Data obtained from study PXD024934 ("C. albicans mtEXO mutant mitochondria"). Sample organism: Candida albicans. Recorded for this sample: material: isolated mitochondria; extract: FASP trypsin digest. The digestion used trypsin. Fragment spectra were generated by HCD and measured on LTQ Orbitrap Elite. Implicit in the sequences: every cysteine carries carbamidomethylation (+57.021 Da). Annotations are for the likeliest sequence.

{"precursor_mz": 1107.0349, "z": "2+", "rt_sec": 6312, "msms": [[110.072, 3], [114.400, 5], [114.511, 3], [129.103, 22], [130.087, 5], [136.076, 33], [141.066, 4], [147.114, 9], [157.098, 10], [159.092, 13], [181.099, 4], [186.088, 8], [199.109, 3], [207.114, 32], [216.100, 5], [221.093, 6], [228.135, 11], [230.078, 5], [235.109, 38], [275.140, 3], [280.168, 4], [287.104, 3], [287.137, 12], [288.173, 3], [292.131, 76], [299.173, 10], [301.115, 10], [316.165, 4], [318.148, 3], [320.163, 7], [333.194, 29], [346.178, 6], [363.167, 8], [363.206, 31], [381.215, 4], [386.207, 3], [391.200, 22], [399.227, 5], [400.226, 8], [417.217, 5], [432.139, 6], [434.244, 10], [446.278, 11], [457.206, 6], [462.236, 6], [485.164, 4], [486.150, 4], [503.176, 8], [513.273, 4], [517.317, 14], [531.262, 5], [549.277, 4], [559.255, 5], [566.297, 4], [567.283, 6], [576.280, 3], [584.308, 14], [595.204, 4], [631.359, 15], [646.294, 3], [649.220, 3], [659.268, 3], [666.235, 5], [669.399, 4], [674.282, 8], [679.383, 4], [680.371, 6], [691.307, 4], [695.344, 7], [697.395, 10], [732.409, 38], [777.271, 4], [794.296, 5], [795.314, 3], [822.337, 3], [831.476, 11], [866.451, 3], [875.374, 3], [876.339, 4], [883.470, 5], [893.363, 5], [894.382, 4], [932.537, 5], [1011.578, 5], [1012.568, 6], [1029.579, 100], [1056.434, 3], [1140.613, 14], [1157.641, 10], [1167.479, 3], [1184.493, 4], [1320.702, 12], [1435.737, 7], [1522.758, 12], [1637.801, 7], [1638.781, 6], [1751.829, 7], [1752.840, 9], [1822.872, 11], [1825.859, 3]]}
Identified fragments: y1 +K at 147.114 | y2 +W at 333.194 | y3 +L at 446.278 | y4 +A at 517.317 | y5 +N at 631.359 | y6 +T at 732.409 | y7 +V at 831.476 | y9 +PT at 1029.579 | y10 +Q at 1157.641 | y11 +Y at 1320.702 | y12 +D at 1435.737 | y13 +S at 1522.758 | y14 +D at 1637.801 | y15 +N at 1751.829 | y16 +A at 1822.872 | b2 +AY at 235.109 | b3 +G at 292.131 | b4 +V at 391.200 | b5 +A at 462.236 | b6 +N at 576.280 | b7 +D at 691.307 | b9 +SD at 893.363 | b10 +Y at 1056.434 | b11 +Q at 1184.493 | y1-H2O at 129.103 | y1-NH3 at 130.087 | y2-NH3 at 316.165 | y10-NH3 at 1140.613 | b6-NH3 at 559.255 | b7-NH3 at 674.282 | b9-NH3 at 876.339 | a2 at 207.114 | a4 at 363.206 | a5 at 434.244 | int GV at 157.098 | int PT-H2O at 181.099 | int AN at 186.088 | int PT at 199.109 | int TN at 216.100 | int YG at 221.093 | int GVA at 228.135 | int ND at 230.078 | int TNA at 287.137 | int NAL at 299.173 | int AND at 301.115 | int YGV at 320.163 | int VTNA at 386.207 | int PTVT at 399.227 | int NDSD at 432.139 | int PTVTN at 513.273 | int PTVTNA at 584.308 | Y immonium at 136.076 | W immonium at 159.092 | y15 isotope at 1752.840
Best hit: AYGVANDSDYQPTVTNALWK
Posterior probability: 99%
Modified residues: none | Formula: C99H145N25O33 | Calculated mass: 2212.0437 Da | Precursor error: +5.2 ppm | Protein: Pleiotropic ABC efflux transporter of multiple drugs CDR1 (CDR1, Q5ANA3) | Location: 130-149 | Precursor neutral mass: 2212.055 Da | Stretches of unproven order: A1-Y2, P12-T13